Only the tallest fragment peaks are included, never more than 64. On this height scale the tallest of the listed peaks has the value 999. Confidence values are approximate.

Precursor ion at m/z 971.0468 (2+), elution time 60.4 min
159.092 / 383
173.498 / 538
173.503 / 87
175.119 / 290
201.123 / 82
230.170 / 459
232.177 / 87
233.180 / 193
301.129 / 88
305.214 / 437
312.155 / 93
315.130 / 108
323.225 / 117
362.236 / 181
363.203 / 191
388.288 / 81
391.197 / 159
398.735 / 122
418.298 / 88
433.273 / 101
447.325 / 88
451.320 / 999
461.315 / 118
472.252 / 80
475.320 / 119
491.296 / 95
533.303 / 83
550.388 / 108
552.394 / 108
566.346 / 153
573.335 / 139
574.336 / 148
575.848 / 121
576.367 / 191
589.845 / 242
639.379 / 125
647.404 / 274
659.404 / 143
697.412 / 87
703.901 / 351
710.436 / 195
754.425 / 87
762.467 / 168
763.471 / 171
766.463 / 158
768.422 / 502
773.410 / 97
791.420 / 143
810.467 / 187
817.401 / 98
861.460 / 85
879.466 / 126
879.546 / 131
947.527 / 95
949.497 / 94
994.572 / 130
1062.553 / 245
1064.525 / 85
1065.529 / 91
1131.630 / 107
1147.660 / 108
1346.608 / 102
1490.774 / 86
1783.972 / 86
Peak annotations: {"451.320": "y1", "566.346": "y2", "766.463": "y4", "879.546": "y5", "994.572": "y6", "1131.630": "y7", "362.236": "b1", "475.320": "b2", "576.367": "b3", "647.404": "b4", "810.467": "b5", "947.527": "b6", "1062.553": "b7", "1490.774": "b11", "447.325": "a2", "305.214": "intact tag"}
Peptide matches:
1) (+304.21)-GLTAYHDISLDK(+304.21)	almost certain
Modified residues: a TMTpro tag on the N-terminus and a TMTpro tag on K12; Chemical formula: C75[13C]14H143N17[15N]4O26; Backbone bonds with an ion: 10 of 11; Protein: Integral membrane protein 2C (Itm2c, Q5PQL7); Residues: 153-164; Taxon: Rattus norvegicus; Residues the ladder does not order: S9-L10

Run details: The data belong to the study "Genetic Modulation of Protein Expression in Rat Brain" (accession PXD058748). The sample derives from Rattus norvegicus. Conditions of this sample: material: whole brain. Protein cleavage by trypsin. Fragmentation by HCD; spectra measured on Orbitrap Fusion.